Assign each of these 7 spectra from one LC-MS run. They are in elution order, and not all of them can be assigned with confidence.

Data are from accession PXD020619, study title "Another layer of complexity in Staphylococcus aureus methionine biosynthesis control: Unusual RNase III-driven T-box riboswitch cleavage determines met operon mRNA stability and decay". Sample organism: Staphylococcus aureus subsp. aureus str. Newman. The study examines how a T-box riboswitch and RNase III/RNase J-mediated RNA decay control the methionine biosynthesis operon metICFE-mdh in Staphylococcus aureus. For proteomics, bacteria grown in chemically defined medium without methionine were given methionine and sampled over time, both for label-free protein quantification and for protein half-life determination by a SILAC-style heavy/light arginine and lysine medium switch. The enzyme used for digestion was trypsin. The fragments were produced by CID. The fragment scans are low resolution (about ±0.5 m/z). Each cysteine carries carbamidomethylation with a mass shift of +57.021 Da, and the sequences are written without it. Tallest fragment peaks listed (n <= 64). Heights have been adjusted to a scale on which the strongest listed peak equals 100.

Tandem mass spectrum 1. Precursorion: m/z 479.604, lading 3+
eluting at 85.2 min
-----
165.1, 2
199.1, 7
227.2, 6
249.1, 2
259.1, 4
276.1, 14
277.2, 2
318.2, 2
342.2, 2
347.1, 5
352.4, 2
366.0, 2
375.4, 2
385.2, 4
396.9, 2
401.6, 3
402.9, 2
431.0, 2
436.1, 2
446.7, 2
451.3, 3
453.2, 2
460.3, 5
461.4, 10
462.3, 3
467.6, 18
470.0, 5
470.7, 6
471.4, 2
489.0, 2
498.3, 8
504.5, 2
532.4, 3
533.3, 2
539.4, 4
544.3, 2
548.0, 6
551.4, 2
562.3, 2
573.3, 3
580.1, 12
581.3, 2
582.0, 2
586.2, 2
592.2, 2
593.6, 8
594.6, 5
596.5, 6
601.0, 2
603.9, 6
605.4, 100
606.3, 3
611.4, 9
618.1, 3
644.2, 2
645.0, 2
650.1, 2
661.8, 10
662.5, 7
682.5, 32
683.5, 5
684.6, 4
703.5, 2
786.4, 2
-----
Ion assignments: 703.5 = y6; 539.4 = y9^2+ +QFV; 603.9 = y10^2+ +E
Putative IDs:
1) ETEQFVADLIK[Label:13C(6)15N(2)]K[Label:13C(6)15N(2)] 55%
2) another sequence or form 45%

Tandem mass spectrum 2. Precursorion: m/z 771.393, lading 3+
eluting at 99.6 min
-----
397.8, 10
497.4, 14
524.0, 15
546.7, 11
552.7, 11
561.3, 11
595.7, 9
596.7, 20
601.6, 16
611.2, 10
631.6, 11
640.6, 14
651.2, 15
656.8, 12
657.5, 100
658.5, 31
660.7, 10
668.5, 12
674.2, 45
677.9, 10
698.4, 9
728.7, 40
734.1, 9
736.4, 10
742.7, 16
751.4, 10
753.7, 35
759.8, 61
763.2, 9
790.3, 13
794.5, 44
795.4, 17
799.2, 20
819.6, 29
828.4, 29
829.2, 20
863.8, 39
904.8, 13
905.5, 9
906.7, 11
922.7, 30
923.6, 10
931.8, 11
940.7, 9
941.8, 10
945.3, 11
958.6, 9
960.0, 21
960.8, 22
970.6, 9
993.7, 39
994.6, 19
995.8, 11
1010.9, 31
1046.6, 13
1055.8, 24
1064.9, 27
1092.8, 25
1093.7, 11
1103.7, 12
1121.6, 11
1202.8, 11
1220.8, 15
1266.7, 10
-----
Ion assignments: 657.5 = y5; 794.5 = y6 +H; 397.8 = y6^2+; 922.7 = y7 +Q; 993.7 = y8 +A; 497.4 = y8^2+; 596.7 = y10^2+ +VV; 742.7 = y12^2+ +EY; 799.2 = y13^2+ +L; 863.8 = y14^2+ +E; 931.8 = y15^2+ +K[Label:13C(6)15N(2)]; 1010.9 = y17^2+ +TG; 674.2 = y17^3+; 728.7 = y18^3+ +Y; 958.6 = b8; 1121.6 = b9 +Y; 561.3 = b9^2+; 1220.8 = b10 +V; 611.2 = b10^2+; 660.7 = b11^2+ +V; 759.8 = b13^2+ +AQ; 1064.9 = b18^2+; 905.5 = y7-NH3; 698.4 = b6-H2O; 1202.8 = b10-H2O; 819.6 = b14-H2O^2+; 1055.8 = b18-H2O^2+; 658.5 = y5 isotope; 795.4 = y6 isotope; 923.6 = y7 isotope; 994.6 = y8 isotope
Putative IDs:
1) EYTGK[Label:13C(6)15N(2)]ELEYVVAQHPFLDR[Label:13C(6)15N(4)] 99%
Cleavages seen: 14 of 18; Source protein: Isoleucine--tRNA ligase (ileS, A6QG93)

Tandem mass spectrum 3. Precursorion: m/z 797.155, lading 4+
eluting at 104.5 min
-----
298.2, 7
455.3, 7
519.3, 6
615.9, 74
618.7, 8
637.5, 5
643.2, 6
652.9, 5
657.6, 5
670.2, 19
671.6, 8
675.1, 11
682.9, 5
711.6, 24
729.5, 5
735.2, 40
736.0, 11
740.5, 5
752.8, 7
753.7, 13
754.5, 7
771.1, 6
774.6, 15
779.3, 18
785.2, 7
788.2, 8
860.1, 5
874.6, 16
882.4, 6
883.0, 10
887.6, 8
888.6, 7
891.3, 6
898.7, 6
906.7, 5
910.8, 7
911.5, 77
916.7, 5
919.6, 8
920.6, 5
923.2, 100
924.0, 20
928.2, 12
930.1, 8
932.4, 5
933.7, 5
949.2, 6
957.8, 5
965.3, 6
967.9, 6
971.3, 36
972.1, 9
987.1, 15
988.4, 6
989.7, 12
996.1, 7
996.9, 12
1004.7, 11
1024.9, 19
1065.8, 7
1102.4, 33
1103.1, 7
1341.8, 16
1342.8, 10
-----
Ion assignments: 298.2 = y2 +IR[Label:13C(6)15N(4)]; 682.9 = y14^2+; 711.6 = y15^2+ +G; 923.2 = y18^2+ +PYY; 615.9 = y18^3+; 670.2 = y19^3+ +Y; 779.3 = y22^3+ +VDI; 987.1 = y27^3+; 1024.9 = y28^3+ +N; 455.3 = b4; 1341.8 = b11; 671.6 = b11^2+; 883.0 = b14^2+ +PYY; 911.5 = b15^2+ or y25^3+; 1004.7 = y19^2+ or y10; 1342.8 = b11 isotope
Putative IDs:
1) INNIPYK[Label:13C(6)15N(2)]VDIYPYYGSDASAALHAGADIR[Label:13C(6)15N(4)] 99%
Cleavages seen: 9 of 28; Source protein: Uncharacterized protein (NWMN_1278, A0A0H3K8J2)

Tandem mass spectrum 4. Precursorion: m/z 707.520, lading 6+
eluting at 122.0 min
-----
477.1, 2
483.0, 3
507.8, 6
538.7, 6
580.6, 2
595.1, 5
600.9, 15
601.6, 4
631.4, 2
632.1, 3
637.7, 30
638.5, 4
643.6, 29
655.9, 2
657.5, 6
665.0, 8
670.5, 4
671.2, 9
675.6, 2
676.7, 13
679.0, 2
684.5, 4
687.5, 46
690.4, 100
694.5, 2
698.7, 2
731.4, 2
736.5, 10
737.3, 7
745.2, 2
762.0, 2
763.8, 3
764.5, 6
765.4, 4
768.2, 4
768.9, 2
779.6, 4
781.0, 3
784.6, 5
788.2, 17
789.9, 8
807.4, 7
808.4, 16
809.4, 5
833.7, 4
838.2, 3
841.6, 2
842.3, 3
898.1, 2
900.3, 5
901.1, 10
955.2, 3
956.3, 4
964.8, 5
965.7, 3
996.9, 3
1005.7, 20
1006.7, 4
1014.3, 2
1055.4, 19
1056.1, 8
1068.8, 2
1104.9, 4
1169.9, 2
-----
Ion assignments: -
Putative IDs: none found

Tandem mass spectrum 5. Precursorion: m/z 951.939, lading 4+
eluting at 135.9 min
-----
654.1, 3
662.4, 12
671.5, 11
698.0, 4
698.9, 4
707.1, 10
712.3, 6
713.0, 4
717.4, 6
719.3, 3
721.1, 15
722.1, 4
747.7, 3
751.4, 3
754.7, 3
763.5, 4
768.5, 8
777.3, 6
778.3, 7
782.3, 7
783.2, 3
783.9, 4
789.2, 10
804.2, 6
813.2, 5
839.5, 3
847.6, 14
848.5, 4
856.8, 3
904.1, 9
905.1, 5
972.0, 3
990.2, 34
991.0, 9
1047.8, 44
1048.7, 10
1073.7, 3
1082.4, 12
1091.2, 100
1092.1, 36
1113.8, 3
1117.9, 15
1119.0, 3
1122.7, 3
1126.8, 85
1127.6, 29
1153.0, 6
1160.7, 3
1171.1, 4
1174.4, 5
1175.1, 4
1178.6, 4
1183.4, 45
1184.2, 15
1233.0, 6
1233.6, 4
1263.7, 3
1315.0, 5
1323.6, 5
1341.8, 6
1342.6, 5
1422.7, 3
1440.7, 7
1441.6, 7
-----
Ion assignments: 768.5 = y7; 839.5 = y8 +A; 1263.7 = y12; 904.1 = y17^2+; 990.2 = y19^2+ +GD; 1047.8 = y20^2+ +D; 1091.2 = y21^2+ +S; 1126.8 = y22^2+ +A; 1183.4 = y23^2+ +L; 789.2 = y23^3+; 662.4 = b6; 1178.6 = b10; 1341.8 = b11 +Y; 671.5 = b11^2+; 1440.7 = b12 +V; 721.1 = b12^2+; 1160.7 = b10-H2O; 1422.7 = b12-H2O; 847.6 = y16^2+ or b15-H2O^2+; 1342.6 = b11 isotope; 1441.6 = b12 isotope
Putative IDs:
1) EGYNVVDHYTYVLASDGDLMEGISHEAASFAGHNK[Label:13C(6)15N(2)] 99%
Cleavages seen: 12 of 34; Source protein: Transketolase (tkt, P66962)

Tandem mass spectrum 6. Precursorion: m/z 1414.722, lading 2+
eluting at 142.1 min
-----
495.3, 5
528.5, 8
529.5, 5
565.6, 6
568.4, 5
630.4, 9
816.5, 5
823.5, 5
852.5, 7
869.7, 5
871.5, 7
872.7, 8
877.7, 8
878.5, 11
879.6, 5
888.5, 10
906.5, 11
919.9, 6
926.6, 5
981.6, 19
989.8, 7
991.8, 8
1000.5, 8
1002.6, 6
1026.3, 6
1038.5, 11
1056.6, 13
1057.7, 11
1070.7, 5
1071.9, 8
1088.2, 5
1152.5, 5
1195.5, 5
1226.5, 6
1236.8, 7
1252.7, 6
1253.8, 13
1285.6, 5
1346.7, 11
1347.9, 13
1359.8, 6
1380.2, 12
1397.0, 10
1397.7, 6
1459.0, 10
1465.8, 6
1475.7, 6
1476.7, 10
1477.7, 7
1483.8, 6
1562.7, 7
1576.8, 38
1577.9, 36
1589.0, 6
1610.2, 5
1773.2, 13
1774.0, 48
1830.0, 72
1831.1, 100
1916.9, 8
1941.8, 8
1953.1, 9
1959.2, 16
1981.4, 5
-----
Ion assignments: 528.5 = y4; 1346.7 = y11; 1475.7 = y12 +E; 1576.8 = y13 +T; 1773.2 = y15 +PV; 1830.0 = y16 +G; 871.5 = b7; 1056.6 = b9 +QG; 1252.7 = b11 +PV; 906.5 = y16-H2O^2+; 981.6 = b8-H2O; 1038.5 = b9-H2O; 1465.8 = b13-NH3; 1577.9 = y13 isotope; 1831.1 = y16 isotope
Putative IDs:
1) ELLEEEQQGPVTEQDIISYVLYPK[Label:13C(6)15N(2)] 90%
Cleavages seen: 7 of 23; Source protein: Pyruvate carboxylase (pycA, A0A0H3JRU9)

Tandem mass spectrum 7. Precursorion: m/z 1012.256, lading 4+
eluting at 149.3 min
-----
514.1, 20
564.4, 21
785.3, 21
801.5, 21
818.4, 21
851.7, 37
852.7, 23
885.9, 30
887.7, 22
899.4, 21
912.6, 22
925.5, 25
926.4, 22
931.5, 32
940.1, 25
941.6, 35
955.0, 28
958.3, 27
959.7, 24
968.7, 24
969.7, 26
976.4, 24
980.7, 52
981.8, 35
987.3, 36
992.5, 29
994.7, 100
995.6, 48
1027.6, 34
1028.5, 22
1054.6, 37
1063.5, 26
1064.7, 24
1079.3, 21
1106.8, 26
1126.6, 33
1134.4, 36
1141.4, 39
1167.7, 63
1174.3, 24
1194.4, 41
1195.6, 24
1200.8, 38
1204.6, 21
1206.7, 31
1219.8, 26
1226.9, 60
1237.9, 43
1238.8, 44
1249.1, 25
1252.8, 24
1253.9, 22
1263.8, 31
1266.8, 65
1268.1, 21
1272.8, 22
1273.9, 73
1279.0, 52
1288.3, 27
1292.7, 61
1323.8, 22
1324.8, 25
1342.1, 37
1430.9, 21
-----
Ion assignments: -
Putative IDs: no confident match